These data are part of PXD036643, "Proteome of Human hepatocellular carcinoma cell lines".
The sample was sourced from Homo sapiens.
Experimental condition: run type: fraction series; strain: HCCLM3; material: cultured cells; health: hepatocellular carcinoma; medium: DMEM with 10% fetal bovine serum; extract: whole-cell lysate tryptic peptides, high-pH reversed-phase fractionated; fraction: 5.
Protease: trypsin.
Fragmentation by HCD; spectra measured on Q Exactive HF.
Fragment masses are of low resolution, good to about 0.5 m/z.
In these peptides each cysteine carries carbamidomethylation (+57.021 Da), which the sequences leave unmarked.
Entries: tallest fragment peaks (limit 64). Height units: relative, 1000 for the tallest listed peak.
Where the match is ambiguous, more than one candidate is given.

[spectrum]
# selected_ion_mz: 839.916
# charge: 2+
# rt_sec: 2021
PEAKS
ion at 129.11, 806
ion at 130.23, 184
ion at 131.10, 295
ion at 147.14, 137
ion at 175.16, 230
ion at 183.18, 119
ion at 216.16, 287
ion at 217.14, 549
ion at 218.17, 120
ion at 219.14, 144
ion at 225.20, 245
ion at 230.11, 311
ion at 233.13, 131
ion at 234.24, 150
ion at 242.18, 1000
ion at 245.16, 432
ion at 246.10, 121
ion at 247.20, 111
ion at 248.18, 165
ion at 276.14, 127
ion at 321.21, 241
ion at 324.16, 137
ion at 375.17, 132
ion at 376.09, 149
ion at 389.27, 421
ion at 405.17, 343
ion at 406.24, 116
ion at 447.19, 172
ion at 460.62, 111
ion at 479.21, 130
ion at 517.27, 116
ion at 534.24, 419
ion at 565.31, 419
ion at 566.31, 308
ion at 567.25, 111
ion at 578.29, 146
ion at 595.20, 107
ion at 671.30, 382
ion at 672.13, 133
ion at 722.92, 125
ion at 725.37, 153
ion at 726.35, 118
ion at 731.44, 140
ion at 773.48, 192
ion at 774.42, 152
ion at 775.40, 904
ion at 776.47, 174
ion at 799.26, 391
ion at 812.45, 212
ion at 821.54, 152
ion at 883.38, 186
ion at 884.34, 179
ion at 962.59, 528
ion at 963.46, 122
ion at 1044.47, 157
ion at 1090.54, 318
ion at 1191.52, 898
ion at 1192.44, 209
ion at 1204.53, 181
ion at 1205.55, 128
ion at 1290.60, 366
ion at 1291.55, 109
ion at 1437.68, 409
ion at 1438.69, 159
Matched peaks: 175.16 y1+, 225.20 b2-NH3+, 242.18 b2+, 389.27 b3+, 447.19 y4+, 517.27 y5-NH3+, 534.24 y5+, 671.30 y6+, 672.13 y6+ isotope, 799.26 y7+, 962.59 y8+, 963.46 y8+ isotope, 1090.54 y9+, 1191.52 y10+, 1192.44 y10+ isotope, 1290.60 y11+, 1291.55 y11+ isotope, 1437.68 y12+, 1438.69 y12+ isotope
Candidates:
#1 IQFVTQYQHSSGQR (prob. 0.99)
Formula: C73H111N23O23
Monoisotopic mass: 1677.8223 Da
Intensity explained: 40%
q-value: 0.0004
Organism: Homo sapiens
Neutral mass: 1677.817 Da
Stretches of unproven order: I1-Q2, S11-Q13